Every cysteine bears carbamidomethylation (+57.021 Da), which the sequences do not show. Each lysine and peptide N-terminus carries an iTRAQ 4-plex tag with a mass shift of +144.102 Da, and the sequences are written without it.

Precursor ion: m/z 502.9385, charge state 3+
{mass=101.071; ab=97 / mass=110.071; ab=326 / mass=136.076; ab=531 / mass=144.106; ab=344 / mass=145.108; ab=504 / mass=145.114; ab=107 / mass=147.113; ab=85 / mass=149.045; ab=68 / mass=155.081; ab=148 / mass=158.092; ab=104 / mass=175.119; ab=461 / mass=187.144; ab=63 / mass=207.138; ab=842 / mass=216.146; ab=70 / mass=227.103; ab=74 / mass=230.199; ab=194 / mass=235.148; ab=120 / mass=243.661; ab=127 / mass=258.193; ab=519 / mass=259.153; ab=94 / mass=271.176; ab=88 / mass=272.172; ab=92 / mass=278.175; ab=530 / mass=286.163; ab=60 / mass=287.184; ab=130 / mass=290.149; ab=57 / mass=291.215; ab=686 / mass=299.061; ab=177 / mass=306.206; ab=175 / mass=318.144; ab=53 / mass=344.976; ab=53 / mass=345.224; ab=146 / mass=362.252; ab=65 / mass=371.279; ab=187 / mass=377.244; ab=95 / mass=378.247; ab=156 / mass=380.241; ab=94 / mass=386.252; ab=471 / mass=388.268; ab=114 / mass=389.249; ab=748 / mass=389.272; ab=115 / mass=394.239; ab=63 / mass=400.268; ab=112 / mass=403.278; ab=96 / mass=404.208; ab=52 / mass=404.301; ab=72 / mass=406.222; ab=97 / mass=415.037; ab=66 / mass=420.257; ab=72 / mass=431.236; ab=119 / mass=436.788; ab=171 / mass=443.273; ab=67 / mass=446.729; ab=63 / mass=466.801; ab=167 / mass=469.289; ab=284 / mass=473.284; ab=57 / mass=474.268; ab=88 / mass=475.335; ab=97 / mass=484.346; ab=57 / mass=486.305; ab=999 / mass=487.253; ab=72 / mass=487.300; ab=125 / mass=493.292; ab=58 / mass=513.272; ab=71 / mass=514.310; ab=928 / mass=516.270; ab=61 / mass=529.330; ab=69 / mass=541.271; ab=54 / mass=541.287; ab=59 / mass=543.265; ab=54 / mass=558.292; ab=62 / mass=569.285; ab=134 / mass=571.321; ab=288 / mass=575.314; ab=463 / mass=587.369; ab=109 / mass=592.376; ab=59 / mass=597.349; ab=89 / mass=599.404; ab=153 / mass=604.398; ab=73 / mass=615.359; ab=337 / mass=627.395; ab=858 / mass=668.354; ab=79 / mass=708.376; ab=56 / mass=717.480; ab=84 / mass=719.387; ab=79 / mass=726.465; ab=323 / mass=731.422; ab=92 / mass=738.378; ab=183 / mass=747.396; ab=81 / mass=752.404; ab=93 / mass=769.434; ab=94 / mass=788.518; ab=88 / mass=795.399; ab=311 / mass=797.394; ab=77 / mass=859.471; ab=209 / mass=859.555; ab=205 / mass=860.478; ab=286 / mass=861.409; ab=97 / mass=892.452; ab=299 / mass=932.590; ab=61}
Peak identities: 389.25 is y3+, 136.08 is Y immonium, 258.19 is b1+, 145.11 is whole tag, 386.25 is b2+, 575.31 is y5+, 175.12 is y1+, 615.36 is b4+, 795.40 is y7+, 892.45 is y8+, 469.29 is b3-H2O+, 230.20 is a1+, 738.38 is y6+, 487.30 is b3+, 158.09 is y1-NH3+, 101.07 is Q immonium, 769.43 is b6+, 752.40 is b6-NH3+, 597.35 is b4-H2O+, 271.18 is y2-NH3+, 487.25 is y4-NH3+, 446.73 is y8++, 558.29 is y5-NH3+, 318.14 is internal PGY
Leading candidate: IQTQPGYAN[+0.9840]TLR, probability 99%
Modified residues: deamidation on N9
Calculated monoisotopic mass: 1505.7960 Da
Precursor mass error: -1.5 ppm
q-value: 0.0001
Protein match: Solute carrier family 25 member 3 (Slc25a3, Q8VEM8)
Precursor neutral mass: 1505.794 Da
Stretches of unproven order: A8-N9, T10-L11

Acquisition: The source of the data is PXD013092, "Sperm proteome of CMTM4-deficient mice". Sample from Mus musculus. The sample: material: sperm; itraq mix: Cmtm4 knockout and wild type. The protease here was trypsin. The instrument was Q Exactive.